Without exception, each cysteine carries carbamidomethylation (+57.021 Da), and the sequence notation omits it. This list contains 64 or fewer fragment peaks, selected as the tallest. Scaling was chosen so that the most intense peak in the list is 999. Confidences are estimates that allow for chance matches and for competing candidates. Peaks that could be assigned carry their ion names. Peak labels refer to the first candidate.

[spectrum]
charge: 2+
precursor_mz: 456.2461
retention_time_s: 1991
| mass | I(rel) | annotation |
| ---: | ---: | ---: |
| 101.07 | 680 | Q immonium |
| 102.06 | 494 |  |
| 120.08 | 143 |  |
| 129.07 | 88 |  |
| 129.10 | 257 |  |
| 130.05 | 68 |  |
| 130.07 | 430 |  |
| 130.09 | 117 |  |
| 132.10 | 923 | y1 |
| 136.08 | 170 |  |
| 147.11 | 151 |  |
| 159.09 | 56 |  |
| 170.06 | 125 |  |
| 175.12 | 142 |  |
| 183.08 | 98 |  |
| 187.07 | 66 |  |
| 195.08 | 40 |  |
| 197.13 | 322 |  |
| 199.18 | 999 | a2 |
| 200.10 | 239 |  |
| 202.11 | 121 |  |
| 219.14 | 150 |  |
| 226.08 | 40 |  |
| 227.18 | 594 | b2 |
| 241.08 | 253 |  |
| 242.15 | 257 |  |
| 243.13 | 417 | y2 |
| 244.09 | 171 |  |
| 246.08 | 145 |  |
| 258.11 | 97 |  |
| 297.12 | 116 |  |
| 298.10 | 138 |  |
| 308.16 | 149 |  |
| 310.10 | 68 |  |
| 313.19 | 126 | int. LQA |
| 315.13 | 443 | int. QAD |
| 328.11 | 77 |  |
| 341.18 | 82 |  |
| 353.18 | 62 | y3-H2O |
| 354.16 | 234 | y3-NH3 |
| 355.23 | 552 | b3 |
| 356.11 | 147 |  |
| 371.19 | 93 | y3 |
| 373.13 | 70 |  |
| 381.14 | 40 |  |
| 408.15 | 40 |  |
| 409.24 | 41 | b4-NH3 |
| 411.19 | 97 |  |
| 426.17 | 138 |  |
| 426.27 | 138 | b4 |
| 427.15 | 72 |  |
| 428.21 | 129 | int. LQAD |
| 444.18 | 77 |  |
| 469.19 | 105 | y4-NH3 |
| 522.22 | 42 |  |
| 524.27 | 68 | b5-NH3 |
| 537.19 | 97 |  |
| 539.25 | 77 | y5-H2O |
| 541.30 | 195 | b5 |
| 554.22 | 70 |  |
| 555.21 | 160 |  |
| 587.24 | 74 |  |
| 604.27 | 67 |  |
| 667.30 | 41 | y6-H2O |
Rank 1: ILQADQE[Dehydrated]L [0.85]
PTMs: dehydration on E7
Chemical formula: C40H66N10O14
Calculated monoisotopic mass: 910.4760 Da
Precursor mass error: +1.8 ppm
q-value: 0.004
Source protein: Apolipoprotein L1 (APOL1, O14791)
Taxon: Homo sapiens
Observed mass: 910.478 Da
Order taken from the database: none

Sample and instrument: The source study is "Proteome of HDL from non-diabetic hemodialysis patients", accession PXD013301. Organism: Homo sapiens. The study characterises the protein composition of HDL particles isolated from plasma of non-diabetic hemodialysis patients and compares it with HDL from healthy potential kidney donors. Label-free quantification identifies HDL proteins that are more or less abundant in hemodialysis patients. Experimental condition: material: HDL from plasma; clinical group: healthy control (potential kidney donor). Digestion protease: trypsin. For these measurements the instrument was Q Exactive.